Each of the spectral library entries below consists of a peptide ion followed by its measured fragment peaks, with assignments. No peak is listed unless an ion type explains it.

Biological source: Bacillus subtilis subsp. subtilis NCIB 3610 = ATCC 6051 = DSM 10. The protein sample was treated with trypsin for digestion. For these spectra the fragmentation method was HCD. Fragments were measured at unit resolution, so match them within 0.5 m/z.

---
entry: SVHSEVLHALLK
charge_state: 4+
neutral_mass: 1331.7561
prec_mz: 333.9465
ions:
- [260.27, 81, "y2"]
- [324.24, 35, "b3"]
- [347.82, 26, "y6++"]
- [373.26, 31, "y3"]
- [376.98, 26, "b7++"]
- [397.33, 19, "y7++"]
- [444.34, 100, "y4"]
- [481.03, 16, "b9++"]
- [581.25, 42, "y5"]
- [639.22, 17, "b6"]
- [694.41, 28, "y6"]
Chance of being right: 0.99